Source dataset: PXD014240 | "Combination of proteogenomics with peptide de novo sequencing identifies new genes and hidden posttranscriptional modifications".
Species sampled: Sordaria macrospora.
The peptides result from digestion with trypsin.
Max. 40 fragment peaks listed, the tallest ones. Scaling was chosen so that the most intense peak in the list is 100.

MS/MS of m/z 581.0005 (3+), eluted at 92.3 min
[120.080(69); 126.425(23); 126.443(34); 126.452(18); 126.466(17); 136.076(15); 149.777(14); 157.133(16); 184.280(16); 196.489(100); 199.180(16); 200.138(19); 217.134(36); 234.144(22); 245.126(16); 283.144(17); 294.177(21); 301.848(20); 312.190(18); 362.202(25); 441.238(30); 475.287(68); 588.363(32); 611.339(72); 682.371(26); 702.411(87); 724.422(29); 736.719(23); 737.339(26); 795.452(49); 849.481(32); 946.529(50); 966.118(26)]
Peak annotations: 120.080 (Imm-F) | 217.134 (internal PF-CO) | 234.144 (y2) | 245.126 (internal PF) | 312.190 (internal PIT) | 362.202 (y3) | 475.287 (y4) | 588.363 (y5) | 611.339 (b6) | 702.411 (y6) | 724.422 (b7) | 795.452 (b8) | 849.481 (y7) | 946.529 (y8)
Match: LPITEGLAPFNILQSK
Match confidence: confident
Mods: none
Calculated mass: 1739.9822 Da
Error: -1.4 ppm
Explained intensity: 56%
Cleavages seen: 9 of 15
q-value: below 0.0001
Organism: Sordaria macrospora
Observed mass: 1739.980 Da